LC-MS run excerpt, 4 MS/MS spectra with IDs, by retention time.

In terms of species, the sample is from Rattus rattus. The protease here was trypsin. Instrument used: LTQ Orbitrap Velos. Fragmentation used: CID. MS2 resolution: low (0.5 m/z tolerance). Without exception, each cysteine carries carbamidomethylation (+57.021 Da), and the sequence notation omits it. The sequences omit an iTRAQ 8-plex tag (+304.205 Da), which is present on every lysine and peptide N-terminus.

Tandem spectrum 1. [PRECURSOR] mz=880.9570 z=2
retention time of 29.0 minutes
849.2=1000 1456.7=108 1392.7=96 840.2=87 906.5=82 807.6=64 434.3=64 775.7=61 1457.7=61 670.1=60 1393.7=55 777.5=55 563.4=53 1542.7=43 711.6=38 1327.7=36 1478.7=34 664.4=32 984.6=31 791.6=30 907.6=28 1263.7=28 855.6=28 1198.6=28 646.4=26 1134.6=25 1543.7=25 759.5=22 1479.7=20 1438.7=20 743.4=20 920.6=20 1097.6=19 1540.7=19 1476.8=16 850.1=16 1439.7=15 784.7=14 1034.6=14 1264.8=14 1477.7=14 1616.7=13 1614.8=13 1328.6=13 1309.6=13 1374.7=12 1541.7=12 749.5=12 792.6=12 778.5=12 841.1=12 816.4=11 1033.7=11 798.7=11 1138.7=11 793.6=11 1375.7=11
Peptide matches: {"EETIEKM[Oxidation]QE": "90%"}
Mods: oxidation on M7; Formula: C60[13C]14H125N17[15N]2O27S; Bonds covered: 7 of 8; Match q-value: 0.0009; Order not fixed by the main ion series: M7-Q8
Matched peaks: {"906.5": "b5", "807.6": "b8++", "434.3": "b1", "670.1": "b6++", "777.5": "b4", "563.4": "b2", "1327.7": "y8", "664.4": "b3", "984.6": "y5", "907.6": "b5 iso1", "855.6": "y4", "1198.6": "y7", "646.4": "b3-H2O", "759.5": "b4-H2O", "1328.6": "y8 iso1", "778.5": "b4 iso1"}

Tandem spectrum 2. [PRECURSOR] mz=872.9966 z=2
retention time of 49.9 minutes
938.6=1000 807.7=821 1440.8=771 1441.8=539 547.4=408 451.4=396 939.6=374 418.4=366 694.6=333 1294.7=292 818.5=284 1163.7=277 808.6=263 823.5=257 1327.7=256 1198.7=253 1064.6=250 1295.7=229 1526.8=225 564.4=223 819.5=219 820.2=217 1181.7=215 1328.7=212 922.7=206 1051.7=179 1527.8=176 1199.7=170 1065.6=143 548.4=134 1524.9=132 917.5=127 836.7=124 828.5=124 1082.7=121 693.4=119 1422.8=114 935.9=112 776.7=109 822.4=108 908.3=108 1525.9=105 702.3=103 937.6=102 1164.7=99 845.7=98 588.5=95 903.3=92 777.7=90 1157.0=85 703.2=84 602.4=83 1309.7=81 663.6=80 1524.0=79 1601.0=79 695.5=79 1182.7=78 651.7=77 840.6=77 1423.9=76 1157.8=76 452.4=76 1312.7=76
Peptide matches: {"LEFEDGSVLK": "99%"}
Mods: only the fixed ones; Formula: C65[13C]14H129N17[15N]2O24; Bonds covered: 8 of 9; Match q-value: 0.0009; Source protein: Ubiquitin carboxyl-terminal hydrolase isozyme L1 (Uchl1, Q00981); Residues: 106-115; Order not fixed by the main ion series: G6-S7
Matched peaks: {"938.6": "b5", "807.7": "y5", "547.4": "b2", "451.4": "y1", "939.6": "b5 iso1", "418.4": "b1", "694.6": "b3", "1294.7": "b9", "1163.7": "b8-H2O", "808.6": "y5 iso1", "823.5": "b4", "1327.7": "y9", "1198.7": "y8", "1064.6": "b7-H2O", "1295.7": "b9 iso1", "564.4": "y2", "1181.7": "b8", "1328.7": "y9 iso1", "922.7": "y6", "1051.7": "y7", "1199.7": "y8 iso1", "1065.6": "b7-H2O iso1", "548.4": "b2 iso1", "1082.7": "b7", "1164.7": "b8-H2O iso1", "663.6": "y3", "695.5": "b3 iso1", "1182.7": "b8 iso1", "452.4": "y1 iso1"}

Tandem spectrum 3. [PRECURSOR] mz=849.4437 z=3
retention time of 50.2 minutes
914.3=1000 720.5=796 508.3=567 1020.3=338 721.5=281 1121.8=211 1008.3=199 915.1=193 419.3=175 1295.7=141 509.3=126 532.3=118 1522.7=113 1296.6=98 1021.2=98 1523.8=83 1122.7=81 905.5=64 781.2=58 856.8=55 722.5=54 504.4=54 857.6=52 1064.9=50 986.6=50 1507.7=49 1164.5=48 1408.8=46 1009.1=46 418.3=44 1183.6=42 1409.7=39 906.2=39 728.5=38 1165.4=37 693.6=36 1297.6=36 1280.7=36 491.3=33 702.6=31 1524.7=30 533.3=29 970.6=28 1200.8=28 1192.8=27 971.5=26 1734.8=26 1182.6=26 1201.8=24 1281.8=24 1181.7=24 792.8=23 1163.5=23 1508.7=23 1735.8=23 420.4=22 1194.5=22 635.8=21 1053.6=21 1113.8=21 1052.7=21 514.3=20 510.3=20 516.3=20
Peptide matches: {"NLPVEEAGRLAQEDPDYGLR": "99%"}
Mods: only the fixed ones; Formula: C103[13C]7H176N31[15N]O37; Bonds covered: 9 of 19; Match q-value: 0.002; Source protein: Catalase (Cat, P04762); Residues: 244-263; Order not fixed by the main ion series: P3-V4, A7-L10, A11-E13, P15-D16, Y17-R20
Matched peaks: {"914.3": "b14++", "720.5": "y6", "508.3": "y4", "1020.3": "b16++", "721.5": "y6 iso1", "1121.8": "b18-NH3++", "1008.3": "y18++", "419.3": "b1", "509.3": "y4 iso1", "532.3": "b2", "781.2": "y14++", "856.8": "b13++", "504.4": "a2", "857.6": "b5", "986.6": "b6", "418.3": "y7++", "728.5": "b4", "533.3": "b2 iso1", "1163.5": "y10", "420.4": "b1 iso1", "514.3": "b2-H2O"}

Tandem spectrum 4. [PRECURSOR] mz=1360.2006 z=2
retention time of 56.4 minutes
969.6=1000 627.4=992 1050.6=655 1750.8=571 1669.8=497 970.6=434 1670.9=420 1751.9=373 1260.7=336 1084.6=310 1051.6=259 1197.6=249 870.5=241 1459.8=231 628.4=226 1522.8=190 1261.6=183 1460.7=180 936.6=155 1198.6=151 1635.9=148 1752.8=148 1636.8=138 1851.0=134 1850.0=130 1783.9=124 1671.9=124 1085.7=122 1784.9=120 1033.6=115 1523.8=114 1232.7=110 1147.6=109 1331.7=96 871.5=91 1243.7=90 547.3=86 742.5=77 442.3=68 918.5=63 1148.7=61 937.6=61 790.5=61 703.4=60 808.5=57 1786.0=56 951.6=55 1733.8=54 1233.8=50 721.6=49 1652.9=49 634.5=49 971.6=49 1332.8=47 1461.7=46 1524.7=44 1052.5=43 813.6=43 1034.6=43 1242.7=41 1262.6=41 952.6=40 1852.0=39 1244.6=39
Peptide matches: {"GANSSSQNPLVYLDVGADGQPLGR": "99%"}
Mods: only the fixed ones; Formula: C109[13C]7H187N34[15N]O40; Bonds covered: 15 of 23; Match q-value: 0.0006; Source protein: Peptidyl-prolyl cis-trans isomerase F, mitochondrial (Ppif, P29117); Residues: 37-60; Order not fixed by the main ion series: G1-N3, V11-Y12, G19-Q20, P21-R24
Matched peaks: {"969.6": "y10", "627.4": "y6", "1050.6": "b8", "1750.8": "b14", "1669.8": "y16", "970.6": "y10 iso1", "1670.9": "y16 iso1", "1751.9": "b14 iso1", "1260.7": "b10", "1084.6": "y11", "1051.6": "b8 iso1", "1197.6": "y12", "870.5": "y9", "1459.8": "y14", "628.4": "y6 iso1", "1522.8": "b12", "1261.6": "b10 iso1", "1460.7": "y14 iso1", "936.6": "b7", "1198.6": "y12 iso1", "1635.9": "b13", "1636.8": "b13 iso1", "1851.0": "b15 iso1", "1850.0": "b15", "1783.9": "y17", "1085.7": "y11 iso1", "1784.9": "y17 iso1", "1033.6": "b8-NH3", "1523.8": "b12 iso1", "1232.7": "a10", "1147.6": "b9", "1331.7": "a11", "871.5": "y9 iso1", "1243.7": "b10-NH3", "547.3": "b3", "742.5": "y7", "442.3": "y4", "918.5": "b7-H2O", "1148.7": "b9 iso1", "937.6": "b7 iso1", "790.5": "b6-H2O", "703.4": "b5-H2O", "808.5": "b6", "951.6": "y10-H2O", "1733.8": "b14-NH3", "1652.9": "y16-NH3", "634.5": "b4", "813.6": "y8", "1034.6": "b8-NH3 iso1", "1242.7": "b10-H2O", "952.6": "y10-H2O iso1", "1244.6": "b10-NH3 iso1"}